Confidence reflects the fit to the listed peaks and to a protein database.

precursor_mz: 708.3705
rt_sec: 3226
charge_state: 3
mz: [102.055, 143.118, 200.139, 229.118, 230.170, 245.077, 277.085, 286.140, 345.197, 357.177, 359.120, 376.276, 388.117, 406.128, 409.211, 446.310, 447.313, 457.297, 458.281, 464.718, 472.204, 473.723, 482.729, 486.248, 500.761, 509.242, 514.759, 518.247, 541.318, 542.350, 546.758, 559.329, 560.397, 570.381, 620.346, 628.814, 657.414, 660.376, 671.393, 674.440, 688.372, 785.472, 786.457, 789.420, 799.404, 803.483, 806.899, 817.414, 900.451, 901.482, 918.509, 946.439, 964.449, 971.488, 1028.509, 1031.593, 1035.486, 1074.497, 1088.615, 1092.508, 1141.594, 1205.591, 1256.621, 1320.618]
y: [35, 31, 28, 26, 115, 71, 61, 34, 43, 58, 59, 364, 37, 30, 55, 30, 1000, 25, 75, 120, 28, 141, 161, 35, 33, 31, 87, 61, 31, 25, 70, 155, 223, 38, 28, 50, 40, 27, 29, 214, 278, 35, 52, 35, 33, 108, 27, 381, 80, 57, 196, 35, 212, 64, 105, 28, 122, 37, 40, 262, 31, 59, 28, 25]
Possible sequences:
- [TMT6plex]-N[Deamidated]LTEEM[Oxidation]AGLDENIAK[TMT6plex] (very high)
Elemental formula: C84[13C]8H153N19[15N]2O33S
Monoisotopic mass: 2122.0869 Da
Precursor mass error: +1.3 ppm
Explained intensity: 82%
Bonds covered: 14 of 14
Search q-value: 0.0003
Measured neutral mass: 2122.090 Da
Residues the ladder does not order: none
Annotated peaks: imm E (102.055) | internal LD (229.118) | intact tag (230.170) | internal DE (245.077) | internal EM[Oxidation] (277.085) | internal GLD (286.140) | b1 (345.197) | internal ENI (357.177) | internal DEN (359.120) | y1 (376.276) | internal EEM[Oxidation]-18 (388.117) | internal EEM[Oxidation] (406.128) | y2 (447.313) | b2 (458.281) | internal LDEN (472.204) | b3-18 (541.318) | b3 (559.329) | y3 (560.397) | y4-17 (657.414) | a4 (660.376) | y4 (674.440) | b4 (688.372) | y5-18 (785.472) | y5-17 (786.457) | a5 (789.420) | b5-18 (799.404) | y5 (803.483) | b5 (817.414) | b6-64 (900.451) | y6-17 (901.482) | y6 (918.509) | b6-18 (946.439) | b6 (964.449) | b7-64 (971.488) | b8-64 (1028.509) | y7 (1031.593) | b7 (1035.486) | b8-18 (1074.497) | y8 (1088.615) | b8 (1092.508) | b9-64 (1141.594) | b9 (1205.591) | b10-64 (1256.621) | b10 (1320.618)

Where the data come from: The sample originates from Mus musculus. The study asks how the natural compound Corylin delays aging in mice, using proteome, phosphoproteome and lysine acetylome profiling of quadriceps, kidney and liver from male and female mice. Young, aged, and aged Corylin-treated mice are compared, with samples multiplexed by TMT 10-plex labeling alongside a pooled reference channel. These runs are the phosphoproteome part. Experimental condition: strain: C57BL/6J; material: quadriceps muscle; extract: TiO2 phosphopeptide enrichment (acetyl-lysine flow-through); sex: male; mixed groups: young, aged, aged + Corylin, pooled reference. Digested with trypsin. Which instrument? Orbitrap Fusion Lumos.